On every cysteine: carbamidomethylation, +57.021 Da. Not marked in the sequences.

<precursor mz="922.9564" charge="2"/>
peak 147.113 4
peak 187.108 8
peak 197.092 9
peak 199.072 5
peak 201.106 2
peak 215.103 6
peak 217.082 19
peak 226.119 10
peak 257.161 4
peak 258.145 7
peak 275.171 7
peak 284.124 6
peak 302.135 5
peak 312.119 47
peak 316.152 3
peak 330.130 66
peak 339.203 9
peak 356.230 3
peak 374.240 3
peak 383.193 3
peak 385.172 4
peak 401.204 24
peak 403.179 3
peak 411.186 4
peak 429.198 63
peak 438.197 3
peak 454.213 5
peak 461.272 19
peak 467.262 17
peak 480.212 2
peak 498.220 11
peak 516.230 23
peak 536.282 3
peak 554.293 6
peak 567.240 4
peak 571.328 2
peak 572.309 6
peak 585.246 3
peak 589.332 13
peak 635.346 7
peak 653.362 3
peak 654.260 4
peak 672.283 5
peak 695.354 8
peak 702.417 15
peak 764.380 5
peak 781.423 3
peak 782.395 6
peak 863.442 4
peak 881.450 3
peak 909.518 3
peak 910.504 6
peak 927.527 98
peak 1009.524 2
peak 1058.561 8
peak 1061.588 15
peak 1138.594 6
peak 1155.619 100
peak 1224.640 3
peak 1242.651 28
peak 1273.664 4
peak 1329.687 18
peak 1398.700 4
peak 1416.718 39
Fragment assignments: 147.113: y1, 275.171: y2, 374.240: y3, 461.272: y4, 589.332: y5, 702.417: y6, 927.527: y8, 1058.561: y9, 1155.619: y10, 1242.651: y11, 1329.687: y12, 1416.718: y13, 215.103: b2, 330.130: b3, 429.198: b4, 516.230: b5, 257.161: y2-18, 258.145: y2-17, 356.230: y3-18, 572.309: y5-17, 909.518: y8-18, 910.504: y8-17, 1138.594: y10-17, 1224.640: y11-18, 1398.700: y13-18, 197.092: b2-18, 312.119: b3-18, 411.186: b4-18, 498.220: b5-18, 585.246: b6-18, 672.283: b7-18, 187.108: a2, 302.135: a3, 401.204: a4, 199.072: TD-18 internal, 217.082: TD internal, 226.119: PQ internal, 316.152: TDV internal, 339.203: PQL internal, 454.213: PMPQ internal, 467.262: PQLQ internal, 554.293: PQLQS internal, 653.362: PQLQSV internal, 695.354: PMPQLQ internal
Likeliest peptide: [+42.0106]-ATDVSSSPMPQLQSVQK, 0.99
Modified residues: acetylation on the N-terminus
Formula: C77H129N21O29S
Monoisotopic mass: 1843.8986 Da
Precursor mass error: -0.2 ppm
Backbone bonds with an ion: 14 of 16
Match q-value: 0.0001
Organism: Trichoplusia ni
Neutral mass: 1843.898 Da
Order taken from the database: A1-T2, P10-Q11

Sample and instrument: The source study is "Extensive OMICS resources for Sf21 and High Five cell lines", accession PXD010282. Species in the dataset: Spodoptera frugiperda and Trichoplusia ni. Sample conditions: strain: High Five; material: cells; extract: tryptic peptides, high pH reversed-phase prefractionated; method: MaxQuant Andromeda peak list, HCD FTMS. Proteins were cut into peptides with trypsin. Processing: isotope clusters collapsed and converted to charge 1; other peaks left as measured.